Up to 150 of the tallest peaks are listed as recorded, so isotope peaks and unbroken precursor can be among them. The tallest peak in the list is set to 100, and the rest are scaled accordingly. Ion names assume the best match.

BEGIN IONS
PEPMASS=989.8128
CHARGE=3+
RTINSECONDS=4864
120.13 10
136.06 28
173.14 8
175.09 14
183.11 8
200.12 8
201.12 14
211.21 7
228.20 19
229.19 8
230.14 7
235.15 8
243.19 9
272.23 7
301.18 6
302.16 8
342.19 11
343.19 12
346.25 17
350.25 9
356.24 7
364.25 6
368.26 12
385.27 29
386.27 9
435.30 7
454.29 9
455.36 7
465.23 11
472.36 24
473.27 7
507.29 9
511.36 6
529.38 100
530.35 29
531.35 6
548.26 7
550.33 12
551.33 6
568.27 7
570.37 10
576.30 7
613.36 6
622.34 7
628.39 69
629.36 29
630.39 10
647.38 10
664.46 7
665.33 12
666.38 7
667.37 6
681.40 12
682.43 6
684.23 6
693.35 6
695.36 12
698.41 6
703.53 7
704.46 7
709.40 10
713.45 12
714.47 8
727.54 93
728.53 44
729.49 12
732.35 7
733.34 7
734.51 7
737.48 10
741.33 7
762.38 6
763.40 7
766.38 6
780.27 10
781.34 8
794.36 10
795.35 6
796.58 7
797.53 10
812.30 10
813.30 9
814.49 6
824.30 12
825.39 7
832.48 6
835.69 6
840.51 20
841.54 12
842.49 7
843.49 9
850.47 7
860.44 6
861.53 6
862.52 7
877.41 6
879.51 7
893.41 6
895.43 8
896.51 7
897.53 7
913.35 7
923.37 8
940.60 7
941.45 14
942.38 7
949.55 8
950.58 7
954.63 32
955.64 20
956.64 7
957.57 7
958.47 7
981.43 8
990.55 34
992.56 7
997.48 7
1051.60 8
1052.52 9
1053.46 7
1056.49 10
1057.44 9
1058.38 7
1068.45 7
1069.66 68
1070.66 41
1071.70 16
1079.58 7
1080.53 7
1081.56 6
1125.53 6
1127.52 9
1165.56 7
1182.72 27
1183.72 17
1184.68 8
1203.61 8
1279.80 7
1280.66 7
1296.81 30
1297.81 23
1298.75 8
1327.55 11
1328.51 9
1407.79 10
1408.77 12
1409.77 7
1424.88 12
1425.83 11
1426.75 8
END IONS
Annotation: y5 (529.38) | y7 (727.54) | y6 (628.39) | y10 (1069.66) | y7 13C (728.53) | y10 13C (1070.66) | y9 (954.63) | y12 (1296.81) | y3 (385.27) | y5 13C (530.35) | y6 13C (629.36) | immonium Y (136.06) | y11 (1182.72) | y4 (472.36) | y12 13C (1297.81) | y8 (840.51) | y9 13C (955.64) | b3-H2O (346.25) | y11 13C (1183.72) | y1 (175.09) | b8 (941.45) | b2 (201.12) | b6 (665.33) | y13 (1424.88) | b5 (550.33) | y8 13C (841.54) | y3-NH3 (368.26) | y13 13C (1425.83) | b12-H2O (1327.55) | immonium F (120.13) | b7-H2O (794.36) | b9 (1056.49) | y15^2+ or b7 (812.30) | y13-NH3 (1407.79) | b6-H2O (647.38) | y4-H2O (454.29) | y3 13C (386.27) | b12-H2O 13C (1328.51) | b9 13C (1057.44) | a2 (173.14) | y10-H2O (1051.60) | b8 13C (942.38) | y4 13C (473.27) | b4 (435.30) | y12-NH3 (1279.80) | y12-NH3 13C (1280.66) | b7-H2O 13C (795.35) | y5-H2O (511.36) | b16^2+ (893.41) | b3 (364.25) | b10-H2O (1125.53)
Ranked matches:
  VTYADDFEDSDSVVQNLDNIVVGSPLR (99%)
Modifications: none
Formula: C128H199N33O48
Monoisotopic mass: 2966.4145 Da
Protein match: Neuroglian-like (A0A913YNL4)
Position in protein: 122-148
Protein's organism: Exaiptasia diaphana
Precursor neutral mass: 2966.417 Da
Stretches of unproven order: V1-T2, F7-E8, S10-V14, P25-L26

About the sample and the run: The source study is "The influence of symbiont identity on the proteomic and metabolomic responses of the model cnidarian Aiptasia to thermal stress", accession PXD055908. The biological source of the sample is Exaiptasia diaphana. Sample conditions: material: host tissue fraction (symbionts removed). Proteins were digested with trypsin. Note that the data were acquired on Orbitrap Fusion Lumos with HCD fragmentation. Expect fragment mass errors of up to 0.5 m/z.